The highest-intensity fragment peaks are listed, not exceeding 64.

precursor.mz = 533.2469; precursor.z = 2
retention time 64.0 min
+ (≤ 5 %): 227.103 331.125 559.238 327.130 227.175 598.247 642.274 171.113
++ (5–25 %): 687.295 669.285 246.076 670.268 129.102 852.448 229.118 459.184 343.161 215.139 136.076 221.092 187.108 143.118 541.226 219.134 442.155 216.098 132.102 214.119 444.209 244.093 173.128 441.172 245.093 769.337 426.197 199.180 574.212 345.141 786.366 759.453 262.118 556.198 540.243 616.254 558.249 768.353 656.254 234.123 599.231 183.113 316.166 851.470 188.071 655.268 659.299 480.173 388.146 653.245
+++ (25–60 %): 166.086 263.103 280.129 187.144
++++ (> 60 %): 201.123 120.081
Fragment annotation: {"166.086": "y1 +F", "280.129": "y2 +N", "229.118": "b2 +DI", "343.161": "b3 +N", "444.209": "b4 +T", "559.238": "b5 +D", "616.254": "b6 +G", "687.295": "b7 +A", "786.366": "b8 +V", "262.118": "y2-H2O", "263.103": "y2-NH3", "426.197": "b4-H2O", "541.226": "b5-H2O", "598.247": "b6-H2O", "599.231": "b6-NH3", "669.285": "b7-H2O", "670.268": "b7-NH3", "768.353": "b8-H2O", "769.337": "b8-NH3", "201.123": "a2", "659.299": "a7", "143.118": "int. AV-CO", "171.113": "int. AV", "214.119": "int. VN", "216.098": "int. NT", "244.093": "int. DGA", "331.125": "int. NTD", "345.141": "int. TDGA", "388.146": "int. NTDG", "120.081": "Imm-F"}
Candidate: DINTDGAVNF
Estimated confidence: near certain
Modified residues: none; Elemental formula: C45H68N12O18; Monoisotopic mass: 1064.4775 Da; Share of listed intensity explained: 62%; Cleavages seen: 8 of 9; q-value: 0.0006; Observed mass: 1064.479 Da; Order taken from the database: D1-I2

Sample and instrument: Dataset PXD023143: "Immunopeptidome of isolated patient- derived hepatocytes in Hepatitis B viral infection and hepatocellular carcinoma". Origin (species): Homo sapiens. The peptides were analyzed without enzymatic digestion. Which instrument and fragmentation? Orbitrap Fusion Lumos and HCD.